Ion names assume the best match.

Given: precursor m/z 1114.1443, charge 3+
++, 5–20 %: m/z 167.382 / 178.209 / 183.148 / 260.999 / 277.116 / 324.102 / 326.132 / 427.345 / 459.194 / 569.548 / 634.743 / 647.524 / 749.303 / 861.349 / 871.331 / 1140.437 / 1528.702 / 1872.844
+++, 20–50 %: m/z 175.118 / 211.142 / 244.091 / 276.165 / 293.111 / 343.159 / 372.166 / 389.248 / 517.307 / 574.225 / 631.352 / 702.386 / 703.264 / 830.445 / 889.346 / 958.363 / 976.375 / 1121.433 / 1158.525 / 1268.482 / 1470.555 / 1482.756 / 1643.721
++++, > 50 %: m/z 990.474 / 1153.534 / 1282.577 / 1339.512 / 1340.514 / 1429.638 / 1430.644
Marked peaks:
175.118 → y1
276.165 → y2
389.248 → y3
517.307 → y4
631.352 → y5
702.386 → y6
830.445 → y7
990.474 → y8
1153.534 → y9
1282.577 → y10
1429.638 → y11
1528.702 → y12
1643.721 → y13
372.166 → b3
459.194 → b4
574.225 → b5
703.264 → b6
889.346 → b7
976.375 → b8
1268.482 → b10
634.743 → b10++
1339.512 → b11
1470.555 → b12
871.331 → b7-H2O
958.363 → b8-H2O
1121.433 → b9-H2O
861.349 → a7
244.091 → QD internal
277.116 → FE internal
293.111 → YE internal
324.102 → YC(cam) internal
343.159 → VQD internal
1340.514 → b11 isotope
1430.644 → y11 isotope
Potential peptides: {"SFHSDEWSYEAMVQDVFEYC(cam)QANQLTR": "99%"}
PTMs: carbamidomethylation on C20
Theoretical neutral mass: 3339.4237 Da
Precursor error: -3.8 ppm
Protein match: Peptidase family S33-like protein (Fjoh_1699, A5FJ84)
Taxon: Flavobacterium johnsoniae
Order taken from the database: S1-H3, Y9-E10, V13-Q14

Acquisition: Sample origin: Flavobacterium johnsoniae UW101. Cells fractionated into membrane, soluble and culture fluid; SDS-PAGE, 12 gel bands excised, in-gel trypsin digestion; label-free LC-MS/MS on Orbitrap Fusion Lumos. Sample conditions: strain: UW101; material: soluble fraction; extract: SDS-PAGE gel bands, trypsin digest. The protein sample was treated with trypsin for digestion. MS used: Orbitrap Fusion Lumos.